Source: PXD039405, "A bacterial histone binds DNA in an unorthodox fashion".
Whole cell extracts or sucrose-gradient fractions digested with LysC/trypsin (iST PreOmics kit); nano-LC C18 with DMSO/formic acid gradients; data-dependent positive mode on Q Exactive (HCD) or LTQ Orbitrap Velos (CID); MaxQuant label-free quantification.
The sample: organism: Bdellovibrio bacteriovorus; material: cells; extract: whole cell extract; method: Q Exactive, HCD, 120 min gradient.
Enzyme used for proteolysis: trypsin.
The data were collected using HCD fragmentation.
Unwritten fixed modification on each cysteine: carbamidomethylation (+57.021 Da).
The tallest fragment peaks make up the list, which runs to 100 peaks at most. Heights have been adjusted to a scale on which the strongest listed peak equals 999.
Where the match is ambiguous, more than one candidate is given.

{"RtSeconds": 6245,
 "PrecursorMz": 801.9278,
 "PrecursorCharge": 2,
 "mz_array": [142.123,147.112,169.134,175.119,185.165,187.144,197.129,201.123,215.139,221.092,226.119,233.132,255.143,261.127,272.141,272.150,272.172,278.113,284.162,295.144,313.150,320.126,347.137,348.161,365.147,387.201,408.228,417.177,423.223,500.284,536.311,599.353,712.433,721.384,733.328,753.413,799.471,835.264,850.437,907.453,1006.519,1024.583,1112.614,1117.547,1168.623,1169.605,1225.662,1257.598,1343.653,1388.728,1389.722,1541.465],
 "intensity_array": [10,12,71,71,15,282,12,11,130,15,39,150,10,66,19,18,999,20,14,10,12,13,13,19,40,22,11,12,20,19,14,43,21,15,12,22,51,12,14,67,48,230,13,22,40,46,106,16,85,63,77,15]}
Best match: TIYGGSPQSIVLDPR
Match confidence: high
Monoisotopic mass: 1601.8413 Da
Cleavages seen: 11 of 14
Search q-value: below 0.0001
Source protein: VWFA domain-containing protein (Bd3132, Q6MIM2)
Taxon: Bdellovibrio bacteriovorus
Stretches of unproven order: T1-I2, G5-S6, P7-Q8
Peak labels: 272.172 -> y2, 187.144 -> a2, 1024.583 -> y9, 215.139 -> b2, 1225.662 -> y12, 1389.722 -> y13 isotope, 175.119 -> y1, 1388.728 -> y13, 799.471 -> y7, 599.353 -> y5, 1168.623 -> y11, 365.147 -> int. YGGS, 226.119 -> int. PQ, 387.201 -> y3, 712.433 -> y6, 278.113 -> int. YGG, 500.284 -> y4, 221.092 -> int. YG, 197.129 -> b2-H2O, 313.150 -> int. SPQ, 201.123 -> int. SI, 255.143 -> y2-NH3
Looks chimeric with: M[+15.9949]ISSYVGENALFEK/2 at m/z 802.39, with 147.112 -> y1, 261.127 -> b2, 348.161 -> b3, 423.223 -> y3, 536.311 -> y4, 850.437 -> y7, 907.453 -> y8, 1006.519 -> y9, 1343.653 -> y12